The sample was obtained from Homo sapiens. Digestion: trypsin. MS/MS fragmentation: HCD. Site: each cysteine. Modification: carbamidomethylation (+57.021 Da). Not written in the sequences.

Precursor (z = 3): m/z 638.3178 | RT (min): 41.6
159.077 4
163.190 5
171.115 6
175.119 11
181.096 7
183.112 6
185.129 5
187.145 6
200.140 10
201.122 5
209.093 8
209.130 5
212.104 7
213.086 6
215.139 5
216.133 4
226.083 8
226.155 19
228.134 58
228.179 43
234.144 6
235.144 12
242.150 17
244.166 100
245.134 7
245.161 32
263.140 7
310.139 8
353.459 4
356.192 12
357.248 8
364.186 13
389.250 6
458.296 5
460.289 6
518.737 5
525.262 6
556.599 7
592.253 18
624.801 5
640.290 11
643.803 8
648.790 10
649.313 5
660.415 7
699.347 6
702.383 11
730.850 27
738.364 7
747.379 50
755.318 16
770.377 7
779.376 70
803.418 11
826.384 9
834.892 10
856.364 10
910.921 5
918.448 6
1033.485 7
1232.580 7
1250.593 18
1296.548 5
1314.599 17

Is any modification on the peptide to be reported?
Yes. Present: oxidation on M14.

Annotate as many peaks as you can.
y2	244.166
y14^2	779.376
b3	228.134
y14-64^2	747.379
y13^2	730.850
y2-18	226.155
internal LQ	242.150
b4	356.192
y6	702.383
internal PPDSKD	640.290
y15-17^2	834.892
a3	200.140
b16-18^2	826.384
y3	357.248
internal PPD	310.139
y14-18^2	770.377
y9	1033.485
internal PD	213.086
internal TL-28	187.145
internal PPDSK	525.262
y8	918.448
internal TL	215.139
y4	458.296
y11^2	624.801
internal SK	216.133

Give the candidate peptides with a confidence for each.
1. GGLQPPDSKDDTPM[Oxidation]TLPK [high, 99%]